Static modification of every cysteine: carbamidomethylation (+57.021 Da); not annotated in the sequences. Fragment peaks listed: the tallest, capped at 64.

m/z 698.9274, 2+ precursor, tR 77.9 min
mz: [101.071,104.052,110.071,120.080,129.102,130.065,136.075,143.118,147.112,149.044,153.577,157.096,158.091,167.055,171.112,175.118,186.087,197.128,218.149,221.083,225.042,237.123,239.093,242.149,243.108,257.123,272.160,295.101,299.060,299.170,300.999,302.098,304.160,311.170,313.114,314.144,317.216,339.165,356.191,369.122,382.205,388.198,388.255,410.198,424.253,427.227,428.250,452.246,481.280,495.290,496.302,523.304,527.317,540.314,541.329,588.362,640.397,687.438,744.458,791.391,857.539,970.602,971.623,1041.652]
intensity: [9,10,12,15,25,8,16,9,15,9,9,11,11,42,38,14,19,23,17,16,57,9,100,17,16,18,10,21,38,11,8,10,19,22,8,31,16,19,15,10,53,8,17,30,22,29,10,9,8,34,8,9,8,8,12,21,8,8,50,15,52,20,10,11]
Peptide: LGANAILGVSLAVAK (confidence 0.99)
Elemental formula: C63H113N17O18
Calculated mass: 1395.8449 Da
Cleavages seen: 12 of 14
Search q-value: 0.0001
Precursor neutral mass: 1395.840 Da
Matched peaks: y1-H2O 129.102 | a2 143.118 | y1 147.112 | b2 171.112 | y2 218.149 | b3 242.149 | GAN internal 243.108 | ANA internal 257.123 | SLA internal 272.160 | NAI internal 299.170 | GANA internal 314.144 | y3 317.216 | b4-NH3 339.165 | b4 356.191 | y4 388.255 | b5-NH3 410.198 | b5 427.227 | b6 540.314 | y6 588.362 | y7 687.438 | y8 744.458 | y9 857.539 | y11 1041.652

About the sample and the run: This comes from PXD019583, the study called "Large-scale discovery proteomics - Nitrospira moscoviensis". Species: Nitrospira moscoviensis. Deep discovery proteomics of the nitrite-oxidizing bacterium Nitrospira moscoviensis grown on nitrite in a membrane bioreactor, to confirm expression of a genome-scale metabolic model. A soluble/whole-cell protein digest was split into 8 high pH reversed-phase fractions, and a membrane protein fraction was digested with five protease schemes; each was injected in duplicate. The peptides come from proteins digested with trypsin. MS used: Q Exactive.